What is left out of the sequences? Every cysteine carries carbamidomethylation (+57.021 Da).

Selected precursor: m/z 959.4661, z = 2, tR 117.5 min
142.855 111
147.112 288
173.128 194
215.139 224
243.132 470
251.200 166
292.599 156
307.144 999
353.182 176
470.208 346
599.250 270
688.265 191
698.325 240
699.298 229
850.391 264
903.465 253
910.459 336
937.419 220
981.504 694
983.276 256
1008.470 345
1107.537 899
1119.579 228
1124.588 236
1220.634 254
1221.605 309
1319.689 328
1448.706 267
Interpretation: LELDEEAHAVLVEYCK
Posterior probability: 99%
Intensity explained: 69%; Cleavages seen: 9 of 15; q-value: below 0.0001; From protein: Putative N-acetylneuraminic acid synthetase (neuB, Q6MMF1); Residues: 72-87; Neutral mass: 1916.918 Da
Interpreted peaks: 147.11: y1 +K, 307.14: y2 +C, 470.21: y3 +Y, 599.25: y4 +E, 698.33: y5 +V, 910.46: y7 +VL, 981.50: y8 +A, 243.13: b2 +LE, 937.42: b8, 1008.47: b9 +A, 1107.54: b10 +V, 1220.63: b11 +L, 1319.69: b12 +V, 1448.71: b13 +E, 215.14: a2

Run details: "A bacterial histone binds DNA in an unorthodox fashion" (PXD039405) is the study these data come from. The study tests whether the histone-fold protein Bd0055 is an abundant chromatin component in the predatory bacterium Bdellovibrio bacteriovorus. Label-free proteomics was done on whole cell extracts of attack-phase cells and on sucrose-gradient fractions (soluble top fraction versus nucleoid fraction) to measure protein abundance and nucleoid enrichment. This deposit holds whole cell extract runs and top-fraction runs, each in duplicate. The sample: organism: Bdellovibrio bacteriovorus; material: cells; extract: whole cell extract; method: Q Exactive, HCD, 120 min gradient. Proteolysis was carried out with trypsin. The spectra were recorded with HCD fragmentation.